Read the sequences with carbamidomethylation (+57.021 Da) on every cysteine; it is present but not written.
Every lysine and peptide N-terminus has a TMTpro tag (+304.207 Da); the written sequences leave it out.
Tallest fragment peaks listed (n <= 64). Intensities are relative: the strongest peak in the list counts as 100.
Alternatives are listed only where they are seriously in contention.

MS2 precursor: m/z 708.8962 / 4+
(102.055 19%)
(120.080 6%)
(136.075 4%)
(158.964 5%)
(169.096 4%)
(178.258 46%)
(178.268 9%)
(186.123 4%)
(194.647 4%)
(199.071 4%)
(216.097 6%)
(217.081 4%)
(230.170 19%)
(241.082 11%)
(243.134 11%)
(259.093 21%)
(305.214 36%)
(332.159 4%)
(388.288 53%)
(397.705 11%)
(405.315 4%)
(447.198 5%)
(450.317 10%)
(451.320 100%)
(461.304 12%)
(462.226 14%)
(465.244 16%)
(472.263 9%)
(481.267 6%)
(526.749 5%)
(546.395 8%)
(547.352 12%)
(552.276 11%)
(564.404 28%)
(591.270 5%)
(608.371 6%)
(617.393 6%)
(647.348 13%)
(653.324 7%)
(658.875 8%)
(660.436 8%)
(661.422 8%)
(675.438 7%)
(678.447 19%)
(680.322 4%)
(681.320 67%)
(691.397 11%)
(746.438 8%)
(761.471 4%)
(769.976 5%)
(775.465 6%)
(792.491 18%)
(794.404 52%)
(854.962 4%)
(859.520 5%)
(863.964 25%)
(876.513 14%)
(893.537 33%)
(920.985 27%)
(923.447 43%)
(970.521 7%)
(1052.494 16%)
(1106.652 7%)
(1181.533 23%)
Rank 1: CSELEEELKNVTNNLK, probability 0.99
Chemical formula: C103[13C]21H209N25[15N]6O40S; Theoretical neutral mass: 2831.5520 Da; Precursor mass error: +1.3 ppm; Bonds covered: 15 of 15; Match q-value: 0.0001; Protein's organism: Mus musculus
Explained peaks:
* 102.055 = immonium E
* 199.071 = int(SE-H2O)
* 216.097 = int(TN)
* 217.081 = int(SE)
* 241.082 = int(EE-H2O)
* 243.134 = int(EL)
* 259.093 = int(EE)
* 305.214 = whole tag
* 451.320 = y1
* 465.244 = b1
* 546.395 = y2-H2O
* 547.352 = int(KN)
* 552.276 = b2
* 564.404 = y2
* 653.324 = a3
* 660.436 = y3-H2O
* 661.422 = y3-NH3
* 675.438 = int(ELK)
* 678.447 = y3
* 681.320 = b3
* 761.471 = y8-NH3^2
* 769.976 = y8^2
* 775.465 = y4-NH3
* 792.491 = y4
* 794.404 = b4
* 854.962 = b9-H2O^2
* 863.964 = b9^2
* 876.513 = y5-NH3
* 893.537 = y5
* 920.985 = b10^2
* 923.447 = b5
* 970.521 = b11^2
* 1052.494 = b6
* 1106.652 = y7
* 1181.533 = b7

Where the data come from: Material from Mus musculus was analysed. Sample conditions: material: heart. The digesting enzyme was trypsin. Measured on Orbitrap Fusion Lumos (HCD).